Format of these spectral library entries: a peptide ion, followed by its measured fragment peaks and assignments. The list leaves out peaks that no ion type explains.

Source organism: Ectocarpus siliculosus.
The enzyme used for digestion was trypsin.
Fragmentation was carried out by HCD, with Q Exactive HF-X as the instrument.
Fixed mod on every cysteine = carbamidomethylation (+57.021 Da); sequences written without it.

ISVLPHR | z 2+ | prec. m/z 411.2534
[70.0660]=0.074 <imm. P>
[72.0816]=0.233 <imm. V>
[86.0971]=1.000 <imm. L/I>
[110.0718]=0.145 <imm. H>
[173.1290]=0.106 <a2>
[175.1194]=0.174 <y1>
[183.1131]=0.056 <b2-H2O>
[185.1651]=0.104 <int VL-CO>
[187.1080]=0.042 <int SV>
[201.1237]=0.285 <b2>
[213.1602]=0.034 <int VL>
[235.1204]=0.032 <int PH>
[282.1815]=0.123 <b3-H2O>
[392.2021]=0.036 <y3-NH3>
[409.2312]=0.247 <y3>
[522.3162]=0.084 <y4>
[621.3821]=0.069 <y5>
Certainty: 99%

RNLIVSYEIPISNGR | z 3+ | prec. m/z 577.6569
[136.0760]=0.519 <imm. Y>
[175.1195]=0.284 <y1>
[322.1848]=0.544 <y6++>
[433.2222]=0.300 <y4>
[546.3034]=0.121 <y5>
[643.3536]=1.000 <y6>
[683.4221]=0.123 <b6>
[846.4877]=0.127 <b7>
[975.5270]=0.488 <b8>
Certainty: 99%

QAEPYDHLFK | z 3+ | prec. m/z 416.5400
[102.0555]=0.670 <imm. E>
[110.0719]=0.442 <imm. H>
[120.0812]=0.428 <imm. F>
[129.1026]=1.000 <y1-H2O>
[130.0866]=0.449 <y1-NH3>
[136.0759]=0.510 <imm. Y>
[147.1130]=0.765 <y1>
[182.0925]=0.203 <b2-H2O>
[183.0768]=0.318 <b2-NH3>
[272.6659]=0.157 <y4++>
[294.1819]=0.322 <y2>
[311.1348]=0.245 <b3-H2O>
[366.1777]=0.173 <int DHL>
[410.5367]=0.240 <p-H2O+++>
[412.1693]=0.264 <b7-H2O++>
[460.2377]=0.501 <y7++>
[515.7556]=0.198 <y8-H2O++>
[659.3524]=0.215 <y5>
[686.2783]=0.197 <b6-H2O>
[822.4153]=0.225 <y6>
Certainty: 99%